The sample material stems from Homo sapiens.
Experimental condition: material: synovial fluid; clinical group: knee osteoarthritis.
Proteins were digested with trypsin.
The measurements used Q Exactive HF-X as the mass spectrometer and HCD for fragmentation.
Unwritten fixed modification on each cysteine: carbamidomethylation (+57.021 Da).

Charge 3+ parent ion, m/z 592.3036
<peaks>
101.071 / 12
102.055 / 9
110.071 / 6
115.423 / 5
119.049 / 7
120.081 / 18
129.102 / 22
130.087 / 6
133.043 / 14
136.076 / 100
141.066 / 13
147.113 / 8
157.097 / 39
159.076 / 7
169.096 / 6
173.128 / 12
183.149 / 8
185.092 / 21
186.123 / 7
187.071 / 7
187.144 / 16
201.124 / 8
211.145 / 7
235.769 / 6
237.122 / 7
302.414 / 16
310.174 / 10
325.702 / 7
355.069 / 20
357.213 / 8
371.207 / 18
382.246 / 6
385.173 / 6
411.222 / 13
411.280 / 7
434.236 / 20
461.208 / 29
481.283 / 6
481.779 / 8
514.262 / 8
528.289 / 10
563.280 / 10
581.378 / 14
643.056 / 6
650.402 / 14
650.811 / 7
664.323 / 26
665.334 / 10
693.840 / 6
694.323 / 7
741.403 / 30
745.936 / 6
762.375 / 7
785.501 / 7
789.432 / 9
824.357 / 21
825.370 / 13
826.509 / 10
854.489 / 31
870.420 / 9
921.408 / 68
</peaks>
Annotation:
102.055  immonium E
133.043  immonium C(cam)
186.123  b3++
187.144  a2
371.207  b6++
434.236  y4
461.208  y8++
563.280  y5
581.378  b5
664.323  y6
694.323  y12-NH3++
741.403  b6
824.357  y7
854.489  b7
921.408  y8
Suggested sequence: TIRPICLPCTEGTTR
Reliability: firm
Mods: only the fixed ones
Theoretical neutral mass: 1773.8866 Da
Precursor error: +1.3 ppm
Share of listed intensity explained: 37%
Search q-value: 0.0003
From protein: Complement factor B (CFB, P00751)